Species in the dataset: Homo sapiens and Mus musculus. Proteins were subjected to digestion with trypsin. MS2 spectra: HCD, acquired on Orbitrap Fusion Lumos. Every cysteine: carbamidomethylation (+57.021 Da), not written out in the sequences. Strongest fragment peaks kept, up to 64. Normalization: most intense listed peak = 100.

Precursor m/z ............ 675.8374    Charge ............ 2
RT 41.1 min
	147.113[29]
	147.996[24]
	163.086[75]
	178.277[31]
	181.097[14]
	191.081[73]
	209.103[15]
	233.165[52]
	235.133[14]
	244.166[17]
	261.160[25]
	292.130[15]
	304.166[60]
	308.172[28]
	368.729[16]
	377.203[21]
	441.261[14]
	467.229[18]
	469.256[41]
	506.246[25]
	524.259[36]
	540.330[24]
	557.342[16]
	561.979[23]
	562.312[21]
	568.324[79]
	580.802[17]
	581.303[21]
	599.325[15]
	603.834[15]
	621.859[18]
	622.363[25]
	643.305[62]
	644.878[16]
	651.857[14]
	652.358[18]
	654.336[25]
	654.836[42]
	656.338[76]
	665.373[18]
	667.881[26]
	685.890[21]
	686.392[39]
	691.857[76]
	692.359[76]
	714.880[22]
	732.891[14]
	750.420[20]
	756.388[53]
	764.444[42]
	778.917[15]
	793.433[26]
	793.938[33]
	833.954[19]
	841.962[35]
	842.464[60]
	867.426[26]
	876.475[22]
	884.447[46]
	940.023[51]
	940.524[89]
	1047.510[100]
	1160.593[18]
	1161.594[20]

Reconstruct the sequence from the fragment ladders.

The 2+ precursor ion, m/z 675.8374, has neutral mass 1349.660 Da.

y ions, from the C-terminus, starting at water plus a proton (19.018):
y1 147.113: +128.095 = K
y3 377.203: +230.090 = a gap, perhaps E + T, or M + V
y4 506.246: +129.043 = E
y5 643.305: +137.059 = H
y6 756.388: +113.083 = L/I
y7 884.447: +128.059 = Q
y8 1047.510: +163.063 = Y
y9 1160.593: +113.083 = L/I
Taking the last y ion from MH+ leaves 190.07 = F with the terminal +43.01

In the b series, reading runs from the N-terminus and begins at a proton (1.007):
b1 191.081: +190.074 = F with the terminal +43.01
b2 304.166: +113.085 = L/I
b3 467.229: +163.063 = Y

From these steps alone: (carb)-FLYQLHE[230.090]K. Each L may be isoleucine.

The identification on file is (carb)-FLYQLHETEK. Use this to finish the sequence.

230.090: TE, 230.090 by calculation
Total: 1349.662 Da calculated, 1349.660 Da from the precursor.

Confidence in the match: 0.85
Fragment ions: y1 = 147.113, y3 = 377.203, y4 = 506.246, y5 = 643.305, y6 = 756.388, y7 = 884.447, y8 = 1047.510, y8++ = 524.259, y9 = 1160.593, y9++ = 580.802, b1 = 191.081, b2 = 304.166, b3 = 467.229, y7-NH3 = 867.426, a1 = 163.086, y9++ M+1 = 581.303, y9 M+1 = 1161.594